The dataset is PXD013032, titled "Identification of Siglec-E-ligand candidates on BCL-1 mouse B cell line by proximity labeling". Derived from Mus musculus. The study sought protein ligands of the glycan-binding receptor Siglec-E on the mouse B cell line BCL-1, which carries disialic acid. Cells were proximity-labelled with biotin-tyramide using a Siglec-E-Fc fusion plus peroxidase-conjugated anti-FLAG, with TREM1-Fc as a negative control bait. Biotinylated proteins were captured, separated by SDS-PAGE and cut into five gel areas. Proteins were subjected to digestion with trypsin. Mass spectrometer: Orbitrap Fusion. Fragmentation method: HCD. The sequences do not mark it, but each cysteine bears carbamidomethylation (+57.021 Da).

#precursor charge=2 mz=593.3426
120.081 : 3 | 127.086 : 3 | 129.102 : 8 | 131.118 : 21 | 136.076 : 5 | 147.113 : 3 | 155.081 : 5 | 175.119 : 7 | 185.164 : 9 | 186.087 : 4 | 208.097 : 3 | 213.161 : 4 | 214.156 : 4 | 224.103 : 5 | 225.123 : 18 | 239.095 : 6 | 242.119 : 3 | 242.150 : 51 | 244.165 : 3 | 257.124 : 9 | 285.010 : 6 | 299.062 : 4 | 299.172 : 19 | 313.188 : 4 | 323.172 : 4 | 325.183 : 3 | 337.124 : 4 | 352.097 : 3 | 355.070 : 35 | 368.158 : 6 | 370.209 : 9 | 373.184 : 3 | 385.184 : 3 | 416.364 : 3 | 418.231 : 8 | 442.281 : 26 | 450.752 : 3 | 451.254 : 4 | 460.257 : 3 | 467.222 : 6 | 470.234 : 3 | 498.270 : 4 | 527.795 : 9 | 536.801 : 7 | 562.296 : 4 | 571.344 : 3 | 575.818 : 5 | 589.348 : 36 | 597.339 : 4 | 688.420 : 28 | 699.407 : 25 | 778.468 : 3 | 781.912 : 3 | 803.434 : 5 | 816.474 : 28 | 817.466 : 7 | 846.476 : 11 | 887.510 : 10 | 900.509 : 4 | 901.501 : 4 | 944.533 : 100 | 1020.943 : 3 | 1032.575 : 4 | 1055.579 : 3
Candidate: IQGAQVFPGIR, probability 99%
PTMs: none
Calculated monoisotopic mass: 1184.6666 Da
Precursor mass error: +3.4 ppm
Explained intensity: 58%
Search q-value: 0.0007
Organism: Mus musculus
Neutral mass: 1184.671 Da
Peak labels:
imm. F	120.08
y1	175.12
internal-QG	186.09
a2	214.16
b2-NH3	225.12
b2	242.15
internal-QGA	257.12
b3	299.17
b4	370.21
internal-QGAQ	385.18
y4	442.28
b5	498.27
y10^2+	536.80
y5	589.35
b6	597.34
y6	688.42
y7	816.47
y8	887.51
y9	944.53
y10-NH3	1055.58
Likely also present: GPSVFPLAPSSK, charge 2, m/z 593.83; its peaks: y1 147.11, b2 155.08, y4 418.23, y7 699.41, y8 846.48, y10 1032.58